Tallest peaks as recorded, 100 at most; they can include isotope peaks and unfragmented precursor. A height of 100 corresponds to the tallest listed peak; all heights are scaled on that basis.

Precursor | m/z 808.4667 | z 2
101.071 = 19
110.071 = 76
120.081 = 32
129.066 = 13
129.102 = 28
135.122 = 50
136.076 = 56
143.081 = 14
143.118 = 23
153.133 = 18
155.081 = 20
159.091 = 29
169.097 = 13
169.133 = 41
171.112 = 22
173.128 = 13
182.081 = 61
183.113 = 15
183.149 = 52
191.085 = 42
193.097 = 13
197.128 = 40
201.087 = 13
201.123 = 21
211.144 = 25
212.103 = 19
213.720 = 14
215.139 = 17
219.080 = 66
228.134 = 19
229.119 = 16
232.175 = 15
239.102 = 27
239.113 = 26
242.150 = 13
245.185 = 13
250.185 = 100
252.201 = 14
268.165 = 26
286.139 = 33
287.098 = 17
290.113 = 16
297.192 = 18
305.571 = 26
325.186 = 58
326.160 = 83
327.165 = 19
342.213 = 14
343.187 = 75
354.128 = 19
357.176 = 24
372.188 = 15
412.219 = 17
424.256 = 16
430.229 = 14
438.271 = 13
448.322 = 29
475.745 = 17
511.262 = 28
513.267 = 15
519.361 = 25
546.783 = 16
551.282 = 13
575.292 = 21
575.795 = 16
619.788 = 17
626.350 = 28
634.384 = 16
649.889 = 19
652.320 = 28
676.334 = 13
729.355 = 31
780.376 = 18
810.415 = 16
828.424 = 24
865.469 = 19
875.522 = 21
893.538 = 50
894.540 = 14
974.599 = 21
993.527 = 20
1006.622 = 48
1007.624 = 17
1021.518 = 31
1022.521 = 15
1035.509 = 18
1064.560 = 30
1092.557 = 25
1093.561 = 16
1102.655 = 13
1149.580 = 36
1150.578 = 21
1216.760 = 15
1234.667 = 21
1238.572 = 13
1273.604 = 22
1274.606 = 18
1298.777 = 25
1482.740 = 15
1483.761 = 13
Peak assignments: imm. Q at 101.071, y1-H2O+ at 135.122, y1+ at 153.133, a2+ at 191.085, b2+ at 219.080, y2+ at 252.201, y8++ at 438.271, y4+ at 448.322, y5+ at 519.361, y6+ at 634.384, y12++ at 649.889, y8+ at 875.522, y9+ at 974.599, y10+ at 1102.655, y12+ at 1298.777
Putative peptide: SMVPVQVQLDAPVVK[Label:13C(6)]
Match confidence: 0.90
PTMs: a heavy SILAC label on K15 | Molecular formula: C66[13C]6H124N18O21S | Theoretical neutral mass: 1614.9110 Da | Error: +4.8 ppm | Matched intensity: 15% | Backbone bonds with an ion: 10 of 14 | From protein: Regulator of chromosome condensation (Rcc1, Q8VE37) | Location: 162-176 | Taxon: Mus musculus | Residues the ladder does not order: S1-M2, P4-V5, Q8-L9, P12-V13

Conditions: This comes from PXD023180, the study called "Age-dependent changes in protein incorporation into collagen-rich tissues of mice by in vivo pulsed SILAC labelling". The analysed material came from Mus musculus. Recorded for this sample: treatment: pulsed SILAC heavy lysine diet. Protease for the digest: trypsin. Fragmentation method: HCD.